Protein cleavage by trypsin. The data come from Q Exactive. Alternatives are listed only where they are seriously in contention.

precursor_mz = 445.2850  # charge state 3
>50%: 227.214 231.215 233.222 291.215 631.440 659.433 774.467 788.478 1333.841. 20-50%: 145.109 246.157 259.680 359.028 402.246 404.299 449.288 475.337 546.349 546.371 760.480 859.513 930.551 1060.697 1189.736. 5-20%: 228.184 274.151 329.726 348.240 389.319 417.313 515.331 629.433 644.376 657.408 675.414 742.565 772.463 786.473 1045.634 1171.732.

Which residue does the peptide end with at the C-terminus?
K, that is, lysine.

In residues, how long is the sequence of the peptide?
Its length is 8 residues.

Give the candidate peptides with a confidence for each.
1) (+144.10)-EK(+144.10)IEAALK(+144.10) (high, 99%)

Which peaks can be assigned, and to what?
b4 (788.478), precursor (1333.841), y1 (291.215), a3 (631.440), b3 (659.433), y2 (404.299), b5 (859.513), y4 (546.371), b2 (546.349), a4 (760.480), y3 (475.337), y7 (1060.697), intact tag (145.109), a1 (246.157), b6 (930.551), y5 (675.414), b1 (274.151), y5-H2O (657.408), internal K(+144.10)IE (515.331)

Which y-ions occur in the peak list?
y1, y2, y3, y4, y5 and y7.

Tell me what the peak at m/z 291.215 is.
The ion observed at m/z 291.215 is y1. It represents the last residue (K), charge 1+.

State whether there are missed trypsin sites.
The number of missed sites is 1: after K2.

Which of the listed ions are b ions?
b1, b2, b3, b4, b5 and b6.